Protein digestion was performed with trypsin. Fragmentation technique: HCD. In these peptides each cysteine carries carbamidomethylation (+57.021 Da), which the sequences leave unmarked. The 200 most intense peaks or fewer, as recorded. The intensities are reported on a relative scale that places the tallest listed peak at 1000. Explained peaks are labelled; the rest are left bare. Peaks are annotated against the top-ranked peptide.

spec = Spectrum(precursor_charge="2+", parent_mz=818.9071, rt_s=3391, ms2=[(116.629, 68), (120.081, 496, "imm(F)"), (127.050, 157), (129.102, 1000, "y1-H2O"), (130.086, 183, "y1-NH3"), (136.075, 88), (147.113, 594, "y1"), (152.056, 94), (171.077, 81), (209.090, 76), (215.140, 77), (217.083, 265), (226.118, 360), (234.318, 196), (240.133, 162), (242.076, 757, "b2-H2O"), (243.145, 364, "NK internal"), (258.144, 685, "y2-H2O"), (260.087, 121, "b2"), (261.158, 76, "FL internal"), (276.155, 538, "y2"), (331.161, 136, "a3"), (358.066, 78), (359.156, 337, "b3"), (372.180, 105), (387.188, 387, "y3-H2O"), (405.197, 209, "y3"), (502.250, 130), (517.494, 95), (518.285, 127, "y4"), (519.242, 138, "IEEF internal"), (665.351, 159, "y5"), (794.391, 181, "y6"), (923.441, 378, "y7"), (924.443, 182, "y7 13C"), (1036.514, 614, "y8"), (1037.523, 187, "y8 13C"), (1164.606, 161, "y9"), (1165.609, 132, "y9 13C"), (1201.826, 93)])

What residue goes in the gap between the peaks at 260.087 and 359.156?
The distance between the peaks is 99.069, which fits the residue mass of valine (V), 99.068.

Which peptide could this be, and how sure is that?
(carb)-TDVNKIEEFLEEK
Estimated probability: 0.99
Other candidates: -

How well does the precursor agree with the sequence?
Calculation gives m/z 818.9069, hence an error of +0.3 ppm.

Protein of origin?
Chloride intracellular channel protein 6 (CLIC6, Q96NY7), residues 538 to 550.